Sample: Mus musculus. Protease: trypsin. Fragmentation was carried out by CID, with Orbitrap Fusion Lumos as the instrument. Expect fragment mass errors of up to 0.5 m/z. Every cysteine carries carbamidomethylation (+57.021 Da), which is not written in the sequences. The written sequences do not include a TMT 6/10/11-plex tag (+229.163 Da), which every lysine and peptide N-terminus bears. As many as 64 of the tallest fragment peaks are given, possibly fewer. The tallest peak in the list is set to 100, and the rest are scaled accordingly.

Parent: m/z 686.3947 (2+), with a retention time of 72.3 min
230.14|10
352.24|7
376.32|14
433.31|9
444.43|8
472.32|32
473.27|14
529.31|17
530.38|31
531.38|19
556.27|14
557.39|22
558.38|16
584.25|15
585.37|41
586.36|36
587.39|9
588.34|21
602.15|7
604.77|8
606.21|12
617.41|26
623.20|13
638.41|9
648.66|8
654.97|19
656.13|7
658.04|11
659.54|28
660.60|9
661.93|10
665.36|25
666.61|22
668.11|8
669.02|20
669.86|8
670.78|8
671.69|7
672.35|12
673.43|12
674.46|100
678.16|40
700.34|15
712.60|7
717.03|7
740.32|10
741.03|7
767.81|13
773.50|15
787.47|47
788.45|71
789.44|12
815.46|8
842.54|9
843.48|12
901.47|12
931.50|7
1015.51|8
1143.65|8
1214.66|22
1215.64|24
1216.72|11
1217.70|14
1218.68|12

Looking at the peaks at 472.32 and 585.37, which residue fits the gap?
Here the gap is 113.05, a match for leucine or isoleucine (L/I) with its residue mass of 113.08.

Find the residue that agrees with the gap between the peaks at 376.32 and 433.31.
Observed difference: 56.99. Matching residue: glycine (G). Residue mass: 57.02.

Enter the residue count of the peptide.
9 residues long.

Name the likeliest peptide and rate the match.
GANLPCPGK
Conf.: 98%
Close rivals: none

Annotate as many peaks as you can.
376.32: y1, 433.31: y2, 530.38: y3, 787.47: y5, 472.32: b3, 585.37: b4, 842.54: b6, 673.43: y4-NH3, 665.36: b5-NH3, 444.43: a3

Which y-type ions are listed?
y1, y2, y3 and y5.

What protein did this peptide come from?
Treacle protein (Tcof1, O08784), residues 460 to 468.

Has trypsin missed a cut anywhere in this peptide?
No.